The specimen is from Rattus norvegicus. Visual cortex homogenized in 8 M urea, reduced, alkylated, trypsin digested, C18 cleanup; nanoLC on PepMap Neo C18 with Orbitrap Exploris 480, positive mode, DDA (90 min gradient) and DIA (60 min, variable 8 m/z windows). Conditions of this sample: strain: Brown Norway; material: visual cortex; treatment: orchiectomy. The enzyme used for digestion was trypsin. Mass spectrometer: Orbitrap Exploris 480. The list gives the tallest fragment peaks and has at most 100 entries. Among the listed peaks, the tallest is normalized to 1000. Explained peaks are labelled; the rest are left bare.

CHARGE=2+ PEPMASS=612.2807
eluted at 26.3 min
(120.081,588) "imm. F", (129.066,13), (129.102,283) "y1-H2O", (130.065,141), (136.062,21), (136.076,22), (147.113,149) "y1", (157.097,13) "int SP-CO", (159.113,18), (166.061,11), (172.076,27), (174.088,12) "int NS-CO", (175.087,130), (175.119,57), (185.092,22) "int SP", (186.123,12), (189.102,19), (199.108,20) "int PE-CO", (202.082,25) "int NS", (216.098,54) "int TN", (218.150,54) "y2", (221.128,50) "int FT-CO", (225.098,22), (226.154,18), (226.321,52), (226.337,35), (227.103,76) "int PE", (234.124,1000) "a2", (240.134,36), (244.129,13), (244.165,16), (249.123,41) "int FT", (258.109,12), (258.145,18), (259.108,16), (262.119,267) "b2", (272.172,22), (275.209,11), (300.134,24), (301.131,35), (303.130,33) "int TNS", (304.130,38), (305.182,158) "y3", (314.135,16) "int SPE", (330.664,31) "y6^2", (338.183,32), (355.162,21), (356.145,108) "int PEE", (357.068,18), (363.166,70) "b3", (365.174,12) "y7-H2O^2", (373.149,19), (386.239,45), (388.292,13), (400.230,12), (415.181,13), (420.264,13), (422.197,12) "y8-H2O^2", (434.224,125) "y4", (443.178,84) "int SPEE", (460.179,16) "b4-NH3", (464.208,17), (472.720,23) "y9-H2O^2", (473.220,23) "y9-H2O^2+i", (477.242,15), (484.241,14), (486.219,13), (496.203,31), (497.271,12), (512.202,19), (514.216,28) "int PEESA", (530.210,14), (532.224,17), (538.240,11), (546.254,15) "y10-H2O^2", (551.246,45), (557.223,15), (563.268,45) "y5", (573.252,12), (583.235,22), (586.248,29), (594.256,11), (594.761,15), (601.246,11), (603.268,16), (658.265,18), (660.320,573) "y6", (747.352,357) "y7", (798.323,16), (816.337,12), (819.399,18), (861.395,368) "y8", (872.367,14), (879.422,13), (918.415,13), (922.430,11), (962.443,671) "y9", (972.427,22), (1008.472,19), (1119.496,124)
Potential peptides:
- NFTNSPEESAK - firm
Modifications: none
Theoretical neutral mass: 1222.5466 Da
Explained intensity: 77%
Bonds covered: 9 of 10
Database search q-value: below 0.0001
Protein: Protein IMPACT (Impact, Q5GFD9)
Position in protein: 291-301
Protein's organism: Rattus norvegicus
Precursor neutral mass: 1222.547 Da